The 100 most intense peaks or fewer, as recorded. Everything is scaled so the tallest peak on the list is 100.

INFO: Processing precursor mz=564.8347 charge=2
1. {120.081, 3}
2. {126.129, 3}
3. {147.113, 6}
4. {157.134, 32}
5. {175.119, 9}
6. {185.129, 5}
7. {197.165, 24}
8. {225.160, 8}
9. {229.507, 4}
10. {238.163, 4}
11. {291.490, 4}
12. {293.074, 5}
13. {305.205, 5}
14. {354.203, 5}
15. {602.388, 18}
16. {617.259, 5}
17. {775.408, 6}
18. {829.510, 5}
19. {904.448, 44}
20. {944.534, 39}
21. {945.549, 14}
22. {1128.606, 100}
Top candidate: ALDNLTQLLK (probable)
PTMs: none
Mass error: -0.2 ppm
Explained intensity: 30%
Bond coverage: 4 of 9
Annotated peaks:
944.534 → y8
157.134 → a2
602.388 → y5
147.113 → y1
829.510 → y7
185.129 → b2

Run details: The study's record names Spodoptera frugiperda and Trichoplusia ni. Conditions of this sample: strain: High Five; material: cells; extract: tryptic peptides, high pH reversed-phase prefractionated; method: MaxQuant Andromeda peak list, HCD FTMS. The protein sample was treated with trypsin for digestion. The peak lists were processed by MaxQuant, which moves fragments of known charge to their 1+ m/z.